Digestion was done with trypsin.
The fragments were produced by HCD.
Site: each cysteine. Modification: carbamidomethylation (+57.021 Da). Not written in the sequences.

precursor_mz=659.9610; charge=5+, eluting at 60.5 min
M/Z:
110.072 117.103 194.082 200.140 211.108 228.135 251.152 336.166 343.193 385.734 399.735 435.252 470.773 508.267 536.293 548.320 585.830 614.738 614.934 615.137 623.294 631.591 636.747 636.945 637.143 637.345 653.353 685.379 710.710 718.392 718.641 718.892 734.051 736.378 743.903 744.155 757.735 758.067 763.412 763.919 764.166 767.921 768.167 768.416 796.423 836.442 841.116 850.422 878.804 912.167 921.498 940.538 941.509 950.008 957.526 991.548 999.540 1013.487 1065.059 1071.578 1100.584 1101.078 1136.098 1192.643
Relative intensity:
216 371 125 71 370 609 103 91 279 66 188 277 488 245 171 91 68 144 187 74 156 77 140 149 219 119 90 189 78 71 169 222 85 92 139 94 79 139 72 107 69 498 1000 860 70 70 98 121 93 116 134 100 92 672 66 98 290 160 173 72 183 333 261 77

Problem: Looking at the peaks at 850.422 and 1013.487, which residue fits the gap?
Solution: Delta = 163.065; match: tyrosine (Y) (residue mass 163.063).

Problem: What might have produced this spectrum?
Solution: VQPTHVIHLAAMVGGLFRNIKYNLDFWR, firm

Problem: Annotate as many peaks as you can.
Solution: 110.07 -> imm. H | 200.14 -> a2 | 211.11 -> b2-NH3 | 228.14 -> b2 | 336.17 -> int(PTH) | 508.27 -> y3 | 548.32 -> int(PTHVI) | 623.29 -> y4 | 685.38 -> int(PTHVIH) | 718.89 -> b14-H2O(2+) | 734.05 -> y18(3+) | 736.38 -> y5 | 757.74 -> y19(3+) | 758.07 -> y19(3+) M+1 | 836.44 -> y12(2+) | 841.12 -> y21(3+) | 850.42 -> y6 | 878.80 -> y22(3+) | 921.50 -> y14(2+) | 950.01 -> y15(2+) | 957.53 -> y24(3+) | 999.54 -> y16(2+) | 1013.49 -> y7 | 1065.06 -> y17(2+) | 1100.58 -> y18(2+) | 1101.08 -> y18(2+) M+1 | 1136.10 -> y19(2+) | 1192.64 -> y20(2+)

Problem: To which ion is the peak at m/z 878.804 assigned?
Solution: For m/z 878.804, the assignment is y22(3+): the last 22 residues (IHLAAMVGGLFRNIKYNLDFWR), charge 3+.

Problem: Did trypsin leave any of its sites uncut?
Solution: Number missed: 2, directly after R18 and K21.

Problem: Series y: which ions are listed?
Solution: y3, y4, y5, y6, y7, y12, y14, y15, y16, y17, y18, y19, y20, y21, y22 and y24.